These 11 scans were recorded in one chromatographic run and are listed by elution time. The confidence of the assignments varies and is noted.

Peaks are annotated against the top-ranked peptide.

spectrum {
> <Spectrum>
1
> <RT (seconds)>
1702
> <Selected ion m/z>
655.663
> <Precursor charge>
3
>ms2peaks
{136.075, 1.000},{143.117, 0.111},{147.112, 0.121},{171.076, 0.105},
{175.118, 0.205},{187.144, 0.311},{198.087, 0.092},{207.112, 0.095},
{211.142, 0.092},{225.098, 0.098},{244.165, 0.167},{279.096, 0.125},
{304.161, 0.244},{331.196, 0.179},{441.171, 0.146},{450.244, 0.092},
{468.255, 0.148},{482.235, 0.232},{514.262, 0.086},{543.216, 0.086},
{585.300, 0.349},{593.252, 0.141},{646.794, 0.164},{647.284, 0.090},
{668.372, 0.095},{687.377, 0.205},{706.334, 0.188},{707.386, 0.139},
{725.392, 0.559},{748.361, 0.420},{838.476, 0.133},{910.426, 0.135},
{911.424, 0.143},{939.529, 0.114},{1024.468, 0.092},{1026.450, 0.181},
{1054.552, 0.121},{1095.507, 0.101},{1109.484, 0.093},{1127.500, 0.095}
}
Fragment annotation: nothing assigned
Proposed peptide: no reliable match

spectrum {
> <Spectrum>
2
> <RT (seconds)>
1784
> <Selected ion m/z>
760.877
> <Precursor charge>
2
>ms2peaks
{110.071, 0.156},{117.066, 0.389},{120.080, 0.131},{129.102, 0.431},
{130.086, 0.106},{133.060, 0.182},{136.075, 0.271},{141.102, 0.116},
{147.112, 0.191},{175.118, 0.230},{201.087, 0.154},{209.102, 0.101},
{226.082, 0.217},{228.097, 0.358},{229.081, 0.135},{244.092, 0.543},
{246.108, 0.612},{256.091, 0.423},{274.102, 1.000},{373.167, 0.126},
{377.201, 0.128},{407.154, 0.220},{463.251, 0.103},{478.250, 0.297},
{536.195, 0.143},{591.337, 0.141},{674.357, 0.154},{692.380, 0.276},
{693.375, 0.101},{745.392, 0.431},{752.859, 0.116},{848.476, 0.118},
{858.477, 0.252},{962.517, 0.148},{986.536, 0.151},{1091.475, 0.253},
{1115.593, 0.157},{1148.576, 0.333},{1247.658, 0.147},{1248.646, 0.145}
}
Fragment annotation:
| m/z | ion |
|---|---|
| 117.07 | a1 |
| 129.10 | y1-18 |
| 130.09 | y1-17 |
| 147.11 | y1 |
| 226.08 | int EN-18 |
| 244.09 | int EN |
| 246.11 | a2 |
| 256.09 | b2-18 |
| 274.10 | b2 |
| 373.17 | b3 |
| 377.20 | y3 |
| 478.25 | y4 |
| 591.34 | y5 |
| 692.38 | y6 |
| 848.48 | y8 |
| 962.52 | y9 |
| 1148.58 | y11 |
| 1247.66 | y12 |
Proposed peptide: [+57.0215]-SEVGENGVTLTTEK
Confidence: 0.60
Also possible: SE[+57.0215]VGENGVTLTTEK [0.15]; something unlisted [0.25]
The doubt is over which residue is modified.

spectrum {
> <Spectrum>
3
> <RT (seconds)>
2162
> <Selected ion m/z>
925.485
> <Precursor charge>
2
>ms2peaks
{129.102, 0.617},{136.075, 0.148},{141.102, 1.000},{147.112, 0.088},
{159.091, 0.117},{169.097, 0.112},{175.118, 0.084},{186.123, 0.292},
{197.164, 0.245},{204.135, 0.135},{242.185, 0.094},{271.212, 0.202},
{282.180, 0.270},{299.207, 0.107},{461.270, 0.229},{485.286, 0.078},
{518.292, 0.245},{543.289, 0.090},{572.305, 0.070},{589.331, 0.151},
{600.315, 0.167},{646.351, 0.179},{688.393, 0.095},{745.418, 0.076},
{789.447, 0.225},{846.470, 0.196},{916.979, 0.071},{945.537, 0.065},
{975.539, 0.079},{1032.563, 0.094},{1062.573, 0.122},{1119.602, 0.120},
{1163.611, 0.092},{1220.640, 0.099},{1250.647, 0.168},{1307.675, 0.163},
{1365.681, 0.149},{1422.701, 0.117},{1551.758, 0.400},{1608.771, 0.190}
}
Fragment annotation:
| m/z | ion |
|---|---|
| 129.10 | y1-18 |
| 147.11 | y1 |
| 159.09 | Imm-W |
| 186.12 | b1 |
| 242.19 | y2-18 |
| 271.21 | a2 |
| 282.18 | b2-17 |
| 299.21 | b2 |
| 461.27 | y5 |
| 485.29 | b3 |
| 572.31 | y6-17 |
| 589.33 | y6 |
| 600.32 | b4 |
| 688.39 | y7 |
| 789.45 | y8 |
| 916.98 | p-17^2+ |
| 975.54 | y10 |
| 1062.57 | y11 |
| 1163.61 | y12 |
| 1250.65 | y13 |
| 1365.68 | y14 |
| 1551.76 | y15 |
Proposed peptide: [+57.0215]-KIWDSTSSVTVQGGSLK
Confidence: 0.75
Also possible: something unlisted [0.25]

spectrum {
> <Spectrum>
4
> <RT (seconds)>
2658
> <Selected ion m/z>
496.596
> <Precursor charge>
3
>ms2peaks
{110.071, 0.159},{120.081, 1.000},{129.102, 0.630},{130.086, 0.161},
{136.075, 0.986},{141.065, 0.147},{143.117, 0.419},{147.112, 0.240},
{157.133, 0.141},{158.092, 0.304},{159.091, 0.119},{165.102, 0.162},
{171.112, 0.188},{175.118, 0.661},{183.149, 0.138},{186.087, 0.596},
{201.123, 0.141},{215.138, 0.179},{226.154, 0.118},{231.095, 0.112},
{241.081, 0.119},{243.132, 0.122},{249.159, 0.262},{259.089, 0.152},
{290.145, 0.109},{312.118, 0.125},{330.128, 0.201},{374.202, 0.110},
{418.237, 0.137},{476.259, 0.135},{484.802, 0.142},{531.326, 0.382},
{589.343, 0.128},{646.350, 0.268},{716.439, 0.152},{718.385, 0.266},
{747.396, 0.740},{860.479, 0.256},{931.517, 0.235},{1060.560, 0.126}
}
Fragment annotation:
| m/z | ion |
|---|---|
| 158.09 | a2 |
| 175.12 | y1 |
| 186.09 | b2 |
| 290.15 | y2 |
| 312.12 | int EEA-18 |
| 330.13 | int EEA |
| 374.20 | y6^2+ |
| 418.24 | y3 |
| 531.33 | y4 |
| 646.35 | y5 |
| 747.40 | y6 |
| 860.48 | y7 |
| 931.52 | y8 |
| 1060.56 | y9 |
Proposed peptide: [+57.0215]-AGIEEAITDLKDR
Confidence: 0.70
Also possible: something unlisted [0.30]

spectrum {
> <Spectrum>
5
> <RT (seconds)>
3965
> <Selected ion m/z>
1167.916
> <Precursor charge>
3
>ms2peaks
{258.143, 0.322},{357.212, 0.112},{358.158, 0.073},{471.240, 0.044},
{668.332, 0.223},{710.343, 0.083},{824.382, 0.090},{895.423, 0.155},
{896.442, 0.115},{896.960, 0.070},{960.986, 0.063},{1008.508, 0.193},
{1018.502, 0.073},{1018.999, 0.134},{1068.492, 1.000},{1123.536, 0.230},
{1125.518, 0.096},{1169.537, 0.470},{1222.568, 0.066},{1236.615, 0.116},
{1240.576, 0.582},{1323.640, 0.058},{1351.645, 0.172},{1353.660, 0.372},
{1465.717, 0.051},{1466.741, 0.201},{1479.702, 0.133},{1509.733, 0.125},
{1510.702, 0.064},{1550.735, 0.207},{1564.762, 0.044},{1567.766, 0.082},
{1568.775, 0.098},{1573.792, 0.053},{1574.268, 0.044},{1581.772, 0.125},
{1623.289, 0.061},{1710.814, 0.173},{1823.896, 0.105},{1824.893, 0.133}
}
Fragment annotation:
| m/z | ion |
|---|---|
| 258.14 | b2 |
| 357.21 | b3 |
| 358.16 | int IED |
| 471.24 | int IEDL |
| 668.33 | y6 |
| 710.34 | b6 |
| 824.38 | b7 |
| 895.42 | b8 |
| 960.99 | b17^2+ |
| 1008.51 | b9 |
| 1018.50 | b18^2+ |
| 1019.00 | b18^2+ isotope |
| 1068.49 | y10 |
| 1123.54 | b10 |
| 1169.54 | y11 |
| 1222.57 | y12-18 |
| 1236.62 | b11 |
| 1240.58 | y12 |
| 1351.65 | b12 |
| 1353.66 | y13 |
| 1466.74 | y14 |
| 1479.70 | b13 |
| 1550.74 | b14 |
| 1581.77 | y15 |
| 1710.81 | y16 |
| 1823.90 | y17 |
| 1824.89 | y17 isotope |
Proposed peptide: [+57.0215]-TVVTDHNAIDLDQAKIEDLLATPSTDTFSSAR
Confidence: 0.60
Also possible: something unlisted [0.40]

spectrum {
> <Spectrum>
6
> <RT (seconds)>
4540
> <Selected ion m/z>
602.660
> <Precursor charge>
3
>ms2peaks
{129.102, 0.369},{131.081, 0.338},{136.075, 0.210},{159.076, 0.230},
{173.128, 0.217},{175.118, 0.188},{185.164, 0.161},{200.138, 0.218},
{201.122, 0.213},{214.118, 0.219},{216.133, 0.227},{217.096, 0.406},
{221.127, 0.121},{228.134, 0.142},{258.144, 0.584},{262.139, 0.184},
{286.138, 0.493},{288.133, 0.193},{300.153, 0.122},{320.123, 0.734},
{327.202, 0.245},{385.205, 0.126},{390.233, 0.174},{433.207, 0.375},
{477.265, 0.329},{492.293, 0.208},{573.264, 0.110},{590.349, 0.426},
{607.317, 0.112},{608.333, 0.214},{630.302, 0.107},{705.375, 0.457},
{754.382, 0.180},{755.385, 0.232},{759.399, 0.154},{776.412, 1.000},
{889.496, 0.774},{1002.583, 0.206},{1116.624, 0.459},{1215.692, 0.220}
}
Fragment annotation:
| m/z | ion |
|---|---|
| 129.10 | y1-18 |
| 131.08 | a2 |
| 159.08 | b2 |
| 173.13 | int LS-28 |
| 200.14 | int NI-28 |
| 201.12 | int LS |
| 214.12 | int VN |
| 216.13 | int SK |
| 228.13 | int NI |
| 258.14 | int D[+57.0215]L-28 |
| 262.14 | y2 |
| 286.14 | int D[+57.0215]L |
| 288.13 | b3-18 |
| 300.15 | int LAD |
| 320.12 | int FD[+57.0215] |
| 327.20 | int LVN |
| 385.21 | int D[+57.0215]LV |
| 390.23 | y3 |
| 433.21 | int FD[+57.0215]L |
| 477.27 | y4 |
| 573.26 | b5-18 |
| 590.35 | y5 |
| 705.38 | y6 |
| 776.41 | y7 |
| 889.50 | y8 |
| 1002.58 | y9 |
| 1116.62 | y10 |
| 1215.69 | y11 |
Proposed peptide: GTFD[+57.0215]LVNILADLSKDK
Confidence: 0.75
Also possible: something unlisted [0.25]

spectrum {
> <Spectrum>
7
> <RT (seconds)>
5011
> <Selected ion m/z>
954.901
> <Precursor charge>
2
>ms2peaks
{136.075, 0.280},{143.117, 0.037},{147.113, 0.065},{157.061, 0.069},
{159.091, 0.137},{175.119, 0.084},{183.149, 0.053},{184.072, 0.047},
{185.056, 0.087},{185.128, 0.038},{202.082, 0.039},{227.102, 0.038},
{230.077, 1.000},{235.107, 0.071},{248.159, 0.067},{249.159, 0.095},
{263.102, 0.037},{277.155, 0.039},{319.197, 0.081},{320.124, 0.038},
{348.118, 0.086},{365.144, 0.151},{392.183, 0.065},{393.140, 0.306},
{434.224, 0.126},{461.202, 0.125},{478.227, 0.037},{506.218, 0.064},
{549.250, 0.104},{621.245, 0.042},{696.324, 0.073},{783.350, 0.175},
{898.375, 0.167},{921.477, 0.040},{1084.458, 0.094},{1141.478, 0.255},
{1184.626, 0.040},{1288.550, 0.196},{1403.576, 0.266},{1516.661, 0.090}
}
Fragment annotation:
| m/z | ion |
|---|---|
| 136.08 | Imm-Y |
| 147.11 | y1 |
| 159.09 | Imm-W |
| 202.08 | a2 |
| 230.08 | b2 |
| 235.11 | int SF |
| 248.16 | y2 |
| 249.16 | int YI-28 |
| 263.10 | int DF |
| 277.16 | int YI |
| 319.20 | y3 |
| 320.12 | int DFG |
| 365.14 | a3 |
| 392.18 | int YID |
| 393.14 | b3 |
| 434.22 | y4 |
| 478.23 | a4 |
| 506.22 | b4 |
| 549.25 | y5 |
| 621.25 | b5 |
| 696.32 | y6 |
| 783.35 | y7 |
| 898.38 | y8 |
| 1084.46 | y9 |
| 1141.48 | y10 |
| 1288.55 | y11 |
| 1403.58 | y12 |
| 1516.66 | y13 |
Proposed peptide: N[+0.9840]NYIDFGWDSFDDATK
Confidence: 0.60
Also possible: NN[+0.9840]YIDFGWDSFDDATK [0.35]
The doubt is over which residue is modified.

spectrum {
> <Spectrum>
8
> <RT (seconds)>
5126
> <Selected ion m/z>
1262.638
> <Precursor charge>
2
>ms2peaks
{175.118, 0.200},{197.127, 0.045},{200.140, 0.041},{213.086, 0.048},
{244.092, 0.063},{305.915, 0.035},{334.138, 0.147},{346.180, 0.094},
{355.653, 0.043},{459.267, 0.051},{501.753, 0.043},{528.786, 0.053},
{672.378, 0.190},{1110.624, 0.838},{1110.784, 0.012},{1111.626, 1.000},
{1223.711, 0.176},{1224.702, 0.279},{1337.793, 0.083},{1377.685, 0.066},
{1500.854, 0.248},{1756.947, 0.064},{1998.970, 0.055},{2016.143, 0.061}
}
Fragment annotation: nothing assigned
Proposed peptide: not identified

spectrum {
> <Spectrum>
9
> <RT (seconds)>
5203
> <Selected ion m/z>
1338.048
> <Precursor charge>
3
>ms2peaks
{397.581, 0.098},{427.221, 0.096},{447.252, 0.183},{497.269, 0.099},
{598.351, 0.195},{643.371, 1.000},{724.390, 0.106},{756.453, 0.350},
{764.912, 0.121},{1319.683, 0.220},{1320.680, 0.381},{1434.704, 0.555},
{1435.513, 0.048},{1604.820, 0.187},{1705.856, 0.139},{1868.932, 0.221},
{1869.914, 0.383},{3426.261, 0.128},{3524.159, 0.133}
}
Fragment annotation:
| m/z | ion |
|---|---|
| 447.25 | y4 |
| 497.27 | int PVSNV |
| 598.35 | b5 |
| 643.37 | y6 |
| 756.45 | y7 |
| 1319.68 | y12 |
| 1434.70 | y13 |
| 1604.82 | y15 |
| 1705.86 | y16 |
| 1868.93 | y17 |
Proposed peptide: EVLKQPQNSPLSVAQQVALIYTGIN[+0.9840]GYLDDLPVSNVK
Confidence: 0.85
Also possible: something unlisted [0.15]
Modified residues: deamidation on N25; Calculated monoisotopic mass: 4011.1205 Da; Bond coverage: 9 of 36; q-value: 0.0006

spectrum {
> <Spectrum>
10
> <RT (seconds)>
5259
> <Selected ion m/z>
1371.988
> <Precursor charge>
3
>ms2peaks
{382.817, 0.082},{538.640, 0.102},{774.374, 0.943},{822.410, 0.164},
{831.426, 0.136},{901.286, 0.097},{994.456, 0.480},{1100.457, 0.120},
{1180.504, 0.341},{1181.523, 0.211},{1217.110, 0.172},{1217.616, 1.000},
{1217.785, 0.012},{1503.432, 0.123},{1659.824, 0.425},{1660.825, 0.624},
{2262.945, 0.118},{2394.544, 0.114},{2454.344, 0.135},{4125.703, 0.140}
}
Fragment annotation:
| m/z | ion |
|---|---|
| 822.41 | y6 |
| 994.46 | y8 |
| 1180.50 | y10 |
| 1217.11 | y22^2+ |
| 1659.82 | y15 |
| 1660.83 | y15 isotope |
Proposed peptide: TSVATNM[+15.9949]AFEDELGAQPPLGFFDPLGLVADGDQEKFDR
Confidence: 0.50
Also possible: something unlisted [0.50]

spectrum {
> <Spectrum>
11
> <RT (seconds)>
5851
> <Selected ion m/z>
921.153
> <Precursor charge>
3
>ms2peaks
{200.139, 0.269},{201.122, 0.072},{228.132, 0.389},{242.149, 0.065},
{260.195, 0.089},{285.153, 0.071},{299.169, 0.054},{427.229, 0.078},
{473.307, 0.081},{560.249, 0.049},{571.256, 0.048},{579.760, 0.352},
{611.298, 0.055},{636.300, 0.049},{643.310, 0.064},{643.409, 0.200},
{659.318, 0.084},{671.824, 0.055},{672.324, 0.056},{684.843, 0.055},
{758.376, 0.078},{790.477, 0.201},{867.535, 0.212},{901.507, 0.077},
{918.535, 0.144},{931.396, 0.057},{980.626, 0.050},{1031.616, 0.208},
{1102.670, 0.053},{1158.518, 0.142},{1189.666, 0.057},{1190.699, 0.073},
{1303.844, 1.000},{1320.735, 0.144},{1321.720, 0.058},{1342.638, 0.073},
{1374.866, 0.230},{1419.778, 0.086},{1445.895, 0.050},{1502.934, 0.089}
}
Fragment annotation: nothing assigned
Proposed peptide: none found

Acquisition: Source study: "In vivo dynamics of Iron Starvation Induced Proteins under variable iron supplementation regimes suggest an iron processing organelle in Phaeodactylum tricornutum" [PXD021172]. Derived from Phaeodactylum tricornutum. The proteins had been digested by trypsin. Which instrument? Q Exactive Plus.